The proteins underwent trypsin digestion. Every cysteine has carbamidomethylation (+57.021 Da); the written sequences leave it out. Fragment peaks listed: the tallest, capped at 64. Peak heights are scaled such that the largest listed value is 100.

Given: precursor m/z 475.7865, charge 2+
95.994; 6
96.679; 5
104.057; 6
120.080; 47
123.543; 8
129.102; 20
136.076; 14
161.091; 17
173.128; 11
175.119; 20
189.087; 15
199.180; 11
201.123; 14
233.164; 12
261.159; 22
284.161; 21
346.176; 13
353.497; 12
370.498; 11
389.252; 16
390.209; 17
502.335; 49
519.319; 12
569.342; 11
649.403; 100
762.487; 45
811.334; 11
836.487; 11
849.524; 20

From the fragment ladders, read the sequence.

A precursor at m/z 475.7865 with charge 2+ means a neutral mass of 949.558 Da.

The y ladder begins at 19.018 (water plus a proton) and is read from the C-terminus:
y1 175.119: +156.101 = R
y3 389.252: +214.133 = a gap that fits L/I + T (order open)
y4 502.335: +113.083 = L/I
y5 649.403: +147.068 = F
y6 762.487: +113.084 = L/I
y7 849.524: +87.037 = S
Mass difference, last y ion to MH+: 101.04 = T

Putting the steps together: TSLFL{214.133}R. This is not a full sequence. Read L as L or I.

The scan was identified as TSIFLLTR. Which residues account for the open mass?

LT accounts for the 214.133 gap (calc. 214.132).
Peptide mass: 949.560 Da (calculated).

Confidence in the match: 99%
Annotated peaks: {"y1": 175.119, "y3": 389.252, "y4": 502.335, "y5": 649.403, "y6": 762.487, "y7": 849.524, "b2": 189.087, "b3-H2O": 284.161, "a2": 161.091, "internal-SI-CO": 173.128, "internal-SI": 201.123, "internal-IF-CO": 233.164, "internal-IF": 261.159, "Imm-F": 120.080}